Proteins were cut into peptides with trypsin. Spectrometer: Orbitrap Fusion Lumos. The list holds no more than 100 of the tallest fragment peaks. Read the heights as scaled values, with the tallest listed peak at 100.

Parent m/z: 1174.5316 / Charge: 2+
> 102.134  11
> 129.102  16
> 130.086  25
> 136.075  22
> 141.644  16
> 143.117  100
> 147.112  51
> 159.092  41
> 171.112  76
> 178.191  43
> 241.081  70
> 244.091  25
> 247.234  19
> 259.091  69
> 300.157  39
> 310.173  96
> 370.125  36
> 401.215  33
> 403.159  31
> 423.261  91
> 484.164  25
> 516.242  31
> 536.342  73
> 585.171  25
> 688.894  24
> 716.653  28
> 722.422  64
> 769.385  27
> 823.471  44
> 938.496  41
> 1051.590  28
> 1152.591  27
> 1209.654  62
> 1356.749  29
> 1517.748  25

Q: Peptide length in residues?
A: It has 19 residues.

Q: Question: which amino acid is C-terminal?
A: Lysine (K)

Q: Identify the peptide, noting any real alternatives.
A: AVEEENC(+57.02)C(+57.02)FGTIDTWLLYK - 99%

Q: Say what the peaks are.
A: 129.102 is y1-H2O, 130.086 is y1-NH3, 136.075 is Imm-Y, 143.117 is a2, 147.112 is y1, 159.092 is Imm-W, 171.112 is b2, 241.081 is internal EE-H2O, 244.091 is internal EN, 259.091 is internal EE, 300.157 is b3, 310.173 is y2, 401.215 is internal TWL, 403.159 is internal DTW, 423.261 is y3, 516.242 is internal IDTW, 536.342 is y4, 722.422 is y5, 823.471 is y6, 938.496 is y7, 1051.590 is y8, 1209.654 is y10